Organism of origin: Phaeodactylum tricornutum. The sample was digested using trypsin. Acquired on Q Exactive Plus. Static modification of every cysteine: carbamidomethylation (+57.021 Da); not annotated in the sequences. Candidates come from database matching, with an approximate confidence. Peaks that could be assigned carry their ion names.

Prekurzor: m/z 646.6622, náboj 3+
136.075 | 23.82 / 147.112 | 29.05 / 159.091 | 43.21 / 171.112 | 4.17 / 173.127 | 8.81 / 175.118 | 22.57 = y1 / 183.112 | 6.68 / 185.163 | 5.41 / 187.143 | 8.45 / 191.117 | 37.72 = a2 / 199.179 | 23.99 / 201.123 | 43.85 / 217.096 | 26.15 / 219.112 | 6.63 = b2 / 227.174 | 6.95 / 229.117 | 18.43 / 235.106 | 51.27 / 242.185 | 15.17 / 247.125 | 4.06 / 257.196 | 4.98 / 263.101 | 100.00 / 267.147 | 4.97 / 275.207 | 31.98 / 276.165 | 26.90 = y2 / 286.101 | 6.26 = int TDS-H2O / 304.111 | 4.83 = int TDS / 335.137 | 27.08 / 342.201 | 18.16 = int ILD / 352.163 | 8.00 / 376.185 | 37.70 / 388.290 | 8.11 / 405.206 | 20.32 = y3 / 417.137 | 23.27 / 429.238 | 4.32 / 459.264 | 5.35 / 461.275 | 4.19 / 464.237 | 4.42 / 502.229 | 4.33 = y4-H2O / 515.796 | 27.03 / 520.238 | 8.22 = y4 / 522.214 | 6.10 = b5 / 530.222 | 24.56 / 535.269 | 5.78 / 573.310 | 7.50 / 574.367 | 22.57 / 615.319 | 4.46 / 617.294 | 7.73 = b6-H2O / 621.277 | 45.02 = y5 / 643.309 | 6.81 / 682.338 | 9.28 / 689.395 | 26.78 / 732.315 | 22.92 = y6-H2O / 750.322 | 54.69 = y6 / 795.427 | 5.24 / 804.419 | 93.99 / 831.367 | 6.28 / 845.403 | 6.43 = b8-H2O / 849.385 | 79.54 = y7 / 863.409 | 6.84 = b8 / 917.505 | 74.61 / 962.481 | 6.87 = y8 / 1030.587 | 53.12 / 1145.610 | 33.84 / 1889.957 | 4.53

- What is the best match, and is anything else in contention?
  AFTDSILDLIVETDETR (confidence 99%)

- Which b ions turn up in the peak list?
  b2, b5 and b8.

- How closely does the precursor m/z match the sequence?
  Using the theoretical m/z of 646.6616, one obtains an error of +0.9 ppm.

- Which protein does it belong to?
  Glutamate/phenylalanine/leucine/valine/L-tryptophan dehydrogenase C-terminal domain-containing protein (PHATRDRAFT_45239, B7FWY4), residues 635 to 651.